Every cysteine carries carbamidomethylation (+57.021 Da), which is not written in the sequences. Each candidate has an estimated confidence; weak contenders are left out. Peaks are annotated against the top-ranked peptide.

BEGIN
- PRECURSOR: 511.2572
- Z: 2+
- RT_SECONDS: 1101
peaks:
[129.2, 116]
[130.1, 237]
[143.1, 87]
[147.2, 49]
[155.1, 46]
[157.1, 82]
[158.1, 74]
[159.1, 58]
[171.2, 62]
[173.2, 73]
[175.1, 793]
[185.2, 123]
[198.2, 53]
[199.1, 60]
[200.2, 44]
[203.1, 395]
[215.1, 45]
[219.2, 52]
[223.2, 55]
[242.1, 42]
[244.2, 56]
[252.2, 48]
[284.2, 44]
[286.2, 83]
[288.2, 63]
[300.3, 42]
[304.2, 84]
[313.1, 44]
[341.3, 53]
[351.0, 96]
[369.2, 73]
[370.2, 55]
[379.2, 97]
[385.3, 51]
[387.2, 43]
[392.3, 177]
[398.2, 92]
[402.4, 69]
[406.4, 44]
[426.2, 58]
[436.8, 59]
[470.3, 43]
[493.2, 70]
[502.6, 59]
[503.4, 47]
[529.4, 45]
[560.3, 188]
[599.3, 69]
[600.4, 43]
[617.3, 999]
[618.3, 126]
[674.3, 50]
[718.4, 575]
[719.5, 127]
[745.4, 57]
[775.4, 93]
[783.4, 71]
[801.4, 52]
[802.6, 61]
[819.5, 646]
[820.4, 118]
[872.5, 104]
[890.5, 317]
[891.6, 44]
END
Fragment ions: 288.2 y2 | 402.4 y3 | 560.3 y5 | 617.3 y6 | 718.4 y7 | 819.5 y8 | 890.5 y9 | 203.1 b2 | 304.2 b3 | 157.1 y1-H2O | 385.3 y3-NH3 | 599.3 y6-H2O | 351.0 y7-H2O++ | 801.4 y8-H2O | 872.5 y9-H2O | 185.2 b2-H2O | 286.2 b3-H2O | 387.2 b4-H2O | 175.1 y1 or a2 | 618.3 y6 isotope | 719.5 y7 isotope | 820.4 y8 isotope | 891.6 y9 isotope
Best candidate: MATTGGTNLR (99%)
Modifications: none
Chemical formula: C40H72N14O15S
Mass error: -2.3 ppm
Bonds covered: 7 of 9
Source protein: Probable ATP-dependent RNA helicase DDX6 (DDX6, P26196)
Position in protein: 197-206
Organism: Homo sapiens
Observed mass: 1020.500 Da
Peptide ends: one end was not made by the enzyme
Order taken from the database: G6-T7, L9-R10

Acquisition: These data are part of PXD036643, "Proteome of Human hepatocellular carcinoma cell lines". Source organism: Homo sapiens. The enzyme used for digestion was trypsin. Instrument used: Q Exactive HF. Fragmentation used: HCD. Fragment m/z values are accurate only to about 0.5.